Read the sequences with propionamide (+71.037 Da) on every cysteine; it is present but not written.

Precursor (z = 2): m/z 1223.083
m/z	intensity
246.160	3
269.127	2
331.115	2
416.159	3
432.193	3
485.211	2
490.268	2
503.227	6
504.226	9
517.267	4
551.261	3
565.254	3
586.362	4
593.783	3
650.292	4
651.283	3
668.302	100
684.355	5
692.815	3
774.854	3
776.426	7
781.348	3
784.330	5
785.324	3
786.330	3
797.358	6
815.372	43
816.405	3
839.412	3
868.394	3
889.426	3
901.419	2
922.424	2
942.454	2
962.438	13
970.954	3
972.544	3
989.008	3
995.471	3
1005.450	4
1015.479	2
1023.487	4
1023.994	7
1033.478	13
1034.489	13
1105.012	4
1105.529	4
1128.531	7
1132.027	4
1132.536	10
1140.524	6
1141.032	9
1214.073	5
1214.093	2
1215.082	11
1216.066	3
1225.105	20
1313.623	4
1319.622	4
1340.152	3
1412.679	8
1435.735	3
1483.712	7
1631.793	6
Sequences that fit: {"QTFIGHESDINAVAFFPNGYAF": 0.98}
Mods: none | Chemical formula: C115H157N27O33 | Calculated mass: 2444.1437 Da | Bonds covered: 11 of 21 | Protein match: Guanine nucleotide-binding protein G(I)/G(S)/G(T) subunit beta-2 (GNB2, P62879) | Residues: 220-241 | Species: Homo sapiens | Observed mass: 2444.151 Da | Peptide ends: one end was not made by the enzyme
Annotated peaks: y6 = 668.302, y7 +F = 815.372, y8 +F = 962.438, y9 +A = 1033.478, y10 +V = 1132.536, b4 = 490.268, b6 +GH = 684.355, b10 = 1128.531, b12 +NA = 1313.623, b13 +V = 1412.679, b14 +A = 1483.712, b16++ +FF = 889.426, b19++ +PNG = 1023.487, b20++ +Y = 1105.012, b21++ +A = 1140.524, y6-NH3 = 651.283, b21-NH3++ = 1132.027, precursor-H2O++ = 1214.073, PNGYA internal = 503.227, b19++ isotope = 1023.994, y9 isotope = 1034.489, b21++ isotope = 1141.032

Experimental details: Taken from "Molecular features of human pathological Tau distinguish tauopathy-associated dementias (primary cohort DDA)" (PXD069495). Organism(s): Homo sapiens. Sample details: material: cerebral cortex; clinical group: chronic traumatic encephalopathy; extract: sarkosyl-insoluble fraction. The digestion used trypsin. MS used: timsTOF Pro.